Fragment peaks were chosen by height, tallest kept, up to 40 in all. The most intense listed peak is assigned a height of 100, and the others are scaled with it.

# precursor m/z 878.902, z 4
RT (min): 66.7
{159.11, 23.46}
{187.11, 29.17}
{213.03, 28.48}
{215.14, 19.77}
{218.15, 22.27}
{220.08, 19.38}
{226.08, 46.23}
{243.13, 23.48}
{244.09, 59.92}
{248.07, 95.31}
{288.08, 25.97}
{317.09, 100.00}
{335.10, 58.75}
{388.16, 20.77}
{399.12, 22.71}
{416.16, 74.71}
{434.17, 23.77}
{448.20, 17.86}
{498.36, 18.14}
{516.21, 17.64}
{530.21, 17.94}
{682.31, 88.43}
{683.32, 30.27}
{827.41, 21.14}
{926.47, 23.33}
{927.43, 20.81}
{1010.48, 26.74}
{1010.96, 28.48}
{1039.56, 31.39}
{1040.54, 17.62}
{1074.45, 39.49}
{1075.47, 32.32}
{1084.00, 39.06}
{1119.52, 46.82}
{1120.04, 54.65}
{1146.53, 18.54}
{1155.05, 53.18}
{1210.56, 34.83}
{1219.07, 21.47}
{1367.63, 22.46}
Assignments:
218.15: y2 +AK
448.20: y4 +DD
682.31: y6 +PH
1074.45: y9 +FNM
1367.63: y12 +GHV
1010.48: y18(2+)
1084.00: y19(2+) +F
1119.52: y20(2+) +A
1155.05: y21(2+) +A
1219.07: y22(2+) +Q
248.07: b2 +SC(+57.02)
335.10: b3 +S
434.17: b4 +V
1075.47: y19-17(2+)
1146.53: y21-17(2+)
1210.56: y22-17(2+)
317.09: b3-18
416.16: b4-18
220.08: a2
159.11: int(SV-28)
187.11: int(SV)
215.14: int(IE-28)
243.13: int(IE)
288.08: int(DDG)
Top hit: SC(+57.02)SVIEDDGLQAAFTTAHELGHVFNMPHDDAK - 90%
Chemical formula: C150H226N42O52S2; Calculated monoisotopic mass: 3511.5773 Da; Explained intensity: 68%; Cleavages seen: 13 of 31; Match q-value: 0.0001; Protein: A disintegrin and metalloproteinase with thrombospondin motifs 1 (ADAMTS1, Q9UHI8); Location: 384-415; Species: Homo sapiens; Observed mass: 3511.579 Da; Stretches of unproven order: S1-C2, I5-L10, T15-L20, G21-V23, F24-M26, P27-H28, A31-K32

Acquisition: Sample organism: Homo sapiens. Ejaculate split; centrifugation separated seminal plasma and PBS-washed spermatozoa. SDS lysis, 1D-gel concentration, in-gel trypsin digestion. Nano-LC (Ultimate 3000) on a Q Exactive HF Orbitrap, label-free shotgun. Experimental condition: material: seminal plasma; clinical group: healthy normozoospermic fertile. The protease here was trypsin. The spectra were recorded on Q Exactive HF.